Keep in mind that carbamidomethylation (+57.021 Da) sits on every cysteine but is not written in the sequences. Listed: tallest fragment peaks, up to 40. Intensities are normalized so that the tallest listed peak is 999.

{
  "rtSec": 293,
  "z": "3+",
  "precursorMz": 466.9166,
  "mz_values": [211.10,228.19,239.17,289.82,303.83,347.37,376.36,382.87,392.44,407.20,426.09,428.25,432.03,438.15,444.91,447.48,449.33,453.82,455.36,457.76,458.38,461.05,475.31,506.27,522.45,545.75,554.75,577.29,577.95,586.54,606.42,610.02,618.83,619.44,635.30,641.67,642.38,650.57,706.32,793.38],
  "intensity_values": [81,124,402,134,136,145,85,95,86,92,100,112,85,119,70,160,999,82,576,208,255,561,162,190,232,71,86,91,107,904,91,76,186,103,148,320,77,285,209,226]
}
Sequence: VQKHISAENTKGS
Assignment confidence: 0.99
Formula: C58H99N19O21 | Theoretical neutral mass: 1397.7263 Da | Precursor error: +1.2 ppm | Cleavages seen: 10 of 12 | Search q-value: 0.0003 | Species: Homo sapiens | Precursor neutral mass: 1397.728 Da | Order not shown by the fragments: N9-T10, G12-S13
Annotation: y11 2+ 586.54, parent-H2O 3+ 461.05, y12 2+ 650.57, y10 2+ 522.45, y8 793.38, y7 706.32, y5 506.27, b11 2+ 618.83, b4-H2O 475.31, b8 2+ 447.48, y6 635.30, b6 2+ 347.37, b5 2+ 303.83, b2 228.19, b7 2+ 382.87, b5 606.42, b10 2+ 554.75, y9 2+ 453.82, b2-NH3 211.10, b11-H2O 2+ 610.02, b10-H2O 2+ 545.75, y9-H2O 2+ 444.91

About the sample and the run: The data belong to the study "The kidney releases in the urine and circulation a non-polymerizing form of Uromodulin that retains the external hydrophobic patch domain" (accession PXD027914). Sample organism: Homo sapiens. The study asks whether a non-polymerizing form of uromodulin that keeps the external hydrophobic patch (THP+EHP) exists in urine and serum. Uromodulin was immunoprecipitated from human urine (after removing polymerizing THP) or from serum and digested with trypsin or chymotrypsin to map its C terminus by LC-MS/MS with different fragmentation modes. Experimental condition: method: Orbitrap Fusion Lumos, chymotrypsin digest, CID. Protease used: chymotrypsin. Fragmentation: CID. MS2 resolution: low (0.5 m/z tolerance).